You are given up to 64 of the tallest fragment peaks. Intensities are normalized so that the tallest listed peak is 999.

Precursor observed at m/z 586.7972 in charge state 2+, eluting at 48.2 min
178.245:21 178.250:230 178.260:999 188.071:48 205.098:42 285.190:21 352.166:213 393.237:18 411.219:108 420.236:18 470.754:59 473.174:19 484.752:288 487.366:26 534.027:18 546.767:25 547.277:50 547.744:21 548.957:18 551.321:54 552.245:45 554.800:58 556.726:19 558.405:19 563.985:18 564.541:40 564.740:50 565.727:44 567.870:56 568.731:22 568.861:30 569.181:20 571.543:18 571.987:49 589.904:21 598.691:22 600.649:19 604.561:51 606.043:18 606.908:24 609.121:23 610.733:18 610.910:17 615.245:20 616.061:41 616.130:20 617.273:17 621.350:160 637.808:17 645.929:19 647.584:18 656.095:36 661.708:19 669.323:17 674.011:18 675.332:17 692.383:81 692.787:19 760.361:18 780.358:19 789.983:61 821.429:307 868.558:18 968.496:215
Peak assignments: 205.098 y1 | 352.166 y2 | 552.245 y4 | 780.358 y6 | 393.237 b3 | 621.350 b5 | 692.383 b6 | 821.429 b7 | 411.219 b7^2+ | 968.496 b8 | 484.752 b8^2+
Proposed sequence: RVHEVAEFW
Probability correct: 99%
Elemental formula: C55H77N15O14; Monoisotopic mass: 1171.5774 Da; Intensity explained: 36%; Bond coverage: 5 of 8; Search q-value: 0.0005; Organism: Homo sapiens; Measured neutral mass: 1171.580 Da; Residues whose order the peaks leave open: R1-H3, E4-V5

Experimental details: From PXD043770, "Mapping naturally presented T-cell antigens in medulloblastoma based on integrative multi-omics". The sample originates from Homo sapiens. Recorded for this sample: material: brain tumor tissue; clinical group: medulloblastoma; extract: HLA class I immunoprecipitation (W6/32). A protease was not used on the sample before the peptides were measured. How were the spectra acquired? On Orbitrap Fusion Lumos, using CID.